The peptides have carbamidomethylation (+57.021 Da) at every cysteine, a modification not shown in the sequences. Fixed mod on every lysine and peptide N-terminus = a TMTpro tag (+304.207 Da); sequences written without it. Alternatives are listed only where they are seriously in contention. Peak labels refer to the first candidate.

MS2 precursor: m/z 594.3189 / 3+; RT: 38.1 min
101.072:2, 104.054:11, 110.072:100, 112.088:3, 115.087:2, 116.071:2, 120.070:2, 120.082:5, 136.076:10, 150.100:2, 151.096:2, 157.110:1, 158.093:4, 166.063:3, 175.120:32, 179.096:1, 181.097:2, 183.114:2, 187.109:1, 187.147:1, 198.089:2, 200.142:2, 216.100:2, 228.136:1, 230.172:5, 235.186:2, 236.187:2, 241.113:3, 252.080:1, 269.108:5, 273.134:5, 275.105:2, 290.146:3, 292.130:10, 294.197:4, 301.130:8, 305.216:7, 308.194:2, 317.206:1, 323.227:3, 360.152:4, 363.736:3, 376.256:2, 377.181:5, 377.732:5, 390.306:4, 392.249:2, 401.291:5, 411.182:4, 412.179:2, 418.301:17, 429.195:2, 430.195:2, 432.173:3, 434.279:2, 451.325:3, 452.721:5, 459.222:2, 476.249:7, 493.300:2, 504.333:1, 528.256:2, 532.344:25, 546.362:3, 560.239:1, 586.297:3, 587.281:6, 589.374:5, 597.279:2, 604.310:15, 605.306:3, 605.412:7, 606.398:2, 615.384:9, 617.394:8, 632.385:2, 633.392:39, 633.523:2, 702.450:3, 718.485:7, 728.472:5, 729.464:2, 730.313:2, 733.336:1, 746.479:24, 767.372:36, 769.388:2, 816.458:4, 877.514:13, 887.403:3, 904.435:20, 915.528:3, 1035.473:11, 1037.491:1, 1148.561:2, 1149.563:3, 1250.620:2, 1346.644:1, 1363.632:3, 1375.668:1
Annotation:
175.120 → y1 +R
290.146 → y2 +D
377.181 → y3 +S
476.249 → y4 +V
604.310 → y5 +Q
767.372 → y6 +Y
904.435 → y7 +H
452.721 → y7++
1035.473 → y8 +M
1148.561 → y9 +L
418.301 → b1 +L
532.344 → b2 +N
633.392 → b3 +T
746.479 → b4 +L
877.514 → b5 +M
157.110 → y1-H2O
158.093 → y1-NH3
360.152 → y3-NH3
459.222 → y4-NH3
586.297 → y5-H2O
587.281 → y5-NH3
887.403 → y7-NH3
615.384 → b3-H2O
728.472 → b4-H2O
390.306 → a1
718.485 → a4
187.109 → int. VS
198.089 → int. NT-H2O
200.142 → int. QV-CO
216.100 → int. NT
228.136 → int. QV
241.113 → int. MH-CO
269.108 → int. MH
273.134 → int. HY-CO
292.130 → int. YQ
301.130 → int. HY
430.195 → int. QVSD
432.173 → int. MHY
528.256 → int. HYQV
101.072 → Q immonium
104.054 → M immonium
110.072 → H immonium
112.088 → R-NH3 immonium
136.076 → Y immonium
305.216 → whole tag
1149.563 → y9 13C
Best match: LNTLMHYQVSDR
Reliability: confident, 99%
Alternative assignments: n/a
Modified residues: only the fixed ones
Elemental formula: C71[13C]7H126N20[15N]2O23S
Precursor mass error: +4.8 ppm
Measured neutral mass: 1779.935 Da
Order not fixed by the main ion series: none

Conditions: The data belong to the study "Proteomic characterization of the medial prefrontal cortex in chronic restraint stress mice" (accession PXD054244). In terms of species, the sample is from Mus musculus. Sample conditions: material: medial prefrontal cortex. Digest: trypsin. The mass spectrometer used for acquisition was Orbitrap Fusion Lumos.